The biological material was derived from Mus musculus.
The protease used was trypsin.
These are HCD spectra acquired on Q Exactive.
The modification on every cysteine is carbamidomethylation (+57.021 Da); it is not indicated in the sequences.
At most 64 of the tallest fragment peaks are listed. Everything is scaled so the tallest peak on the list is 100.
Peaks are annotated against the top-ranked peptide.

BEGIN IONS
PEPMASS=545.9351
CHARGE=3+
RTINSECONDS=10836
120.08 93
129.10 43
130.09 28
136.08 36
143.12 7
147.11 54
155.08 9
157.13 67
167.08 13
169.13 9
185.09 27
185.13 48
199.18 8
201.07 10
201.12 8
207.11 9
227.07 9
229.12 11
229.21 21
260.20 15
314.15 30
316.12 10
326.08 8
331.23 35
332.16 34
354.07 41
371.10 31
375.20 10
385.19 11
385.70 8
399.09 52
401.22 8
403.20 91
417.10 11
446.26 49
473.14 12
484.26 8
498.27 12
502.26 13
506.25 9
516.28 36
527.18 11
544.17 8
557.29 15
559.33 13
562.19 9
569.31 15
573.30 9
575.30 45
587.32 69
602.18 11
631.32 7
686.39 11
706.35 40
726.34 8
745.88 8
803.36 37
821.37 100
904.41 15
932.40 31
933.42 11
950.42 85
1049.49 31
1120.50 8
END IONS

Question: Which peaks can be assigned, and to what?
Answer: 147.11: y1 +K | 260.20: y2 +L | 331.23: y3 +A | 446.26: y4 +D | 575.30: y5 +E | 706.35: y6 +M | 821.37: y7 +S(fo) | 950.42: y8 +E | 1049.49: y9 +V | 726.34: y13++ | 185.13: b2 +IA | 516.28: b5 +PSF | 587.32: b6 +A | 686.39: b7 +V | 129.10: y1-H2O | 130.09: y1-NH3 | 557.29: y5-H2O | 803.36: y7-H2O | 932.40: y8-H2O | 498.27: b5-H2O | 569.31: b6-H2O | 157.13: a2 | 559.33: a6 | 167.08: int(PS-H2O) | 185.09: int(PS) | 201.12: int(VE-CO) | 229.12: int(VE) | 314.15: int(PSF-H2O) | 316.12: int(EDA) | 332.16: int(PSF) | 403.20: int(APSF) | 502.26: int(PSFAV) | 120.08: F immonium

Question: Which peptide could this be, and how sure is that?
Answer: {"IAPSFAVES(fo)MEDALK": "probable"}